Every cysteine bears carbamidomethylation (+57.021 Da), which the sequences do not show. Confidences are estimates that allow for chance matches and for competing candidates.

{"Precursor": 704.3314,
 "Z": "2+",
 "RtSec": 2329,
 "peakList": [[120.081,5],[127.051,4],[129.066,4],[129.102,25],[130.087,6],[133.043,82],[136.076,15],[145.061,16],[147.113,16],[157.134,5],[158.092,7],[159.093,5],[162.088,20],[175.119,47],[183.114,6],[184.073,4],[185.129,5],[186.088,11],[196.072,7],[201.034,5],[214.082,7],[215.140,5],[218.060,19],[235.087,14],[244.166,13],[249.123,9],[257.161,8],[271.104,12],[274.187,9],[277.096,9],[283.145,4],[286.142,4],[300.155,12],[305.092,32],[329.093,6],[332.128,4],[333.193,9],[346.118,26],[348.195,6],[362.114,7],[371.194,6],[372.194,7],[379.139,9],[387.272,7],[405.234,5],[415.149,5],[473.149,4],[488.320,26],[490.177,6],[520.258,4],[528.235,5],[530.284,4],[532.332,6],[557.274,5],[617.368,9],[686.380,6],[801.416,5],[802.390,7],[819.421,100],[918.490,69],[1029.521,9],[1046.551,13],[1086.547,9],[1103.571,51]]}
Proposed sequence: SGCGQVDSETLVR
Conf.: 99%
Modifications: only the fixed ones
Molecular formula: C55H94N18O23S
Calculated monoisotopic mass: 1406.6460 Da
Precursor mass error: +1.6 ppm
Share of listed intensity explained: 68%
Neutral mass: 1406.648 Da
Order not fixed by the main ion series: S1-G2, D7-S8
Assignments: b2-H2O = 127.051 | imm. C(cam) = 133.043 | b2 = 145.061 | y1-NH3 = 158.092 | y1 = 175.119 | GQ internal = 186.088 | TL internal = 215.140 | GC internal = 218.060 | y2-NH3 = 257.161 | y2 = 274.187 | a3 = 277.096 | b3 = 305.092 | CGQ internal = 346.118 | b4 = 362.114 | y3 = 387.272 | b5-NH3 = 473.149 | y4 = 488.320 | b5 = 490.177 | y5 = 617.368 | y6-H2O = 686.380 | y7-H2O = 801.416 | y7-NH3 = 802.390 | y7 = 819.421 | y8 = 918.490 | y9-NH3 = 1029.521 | y9 = 1046.551 | y10-NH3 = 1086.547 | y10 = 1103.571

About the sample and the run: The proteins had been digested by trypsin. Run on Q Exactive, fragmented with HCD.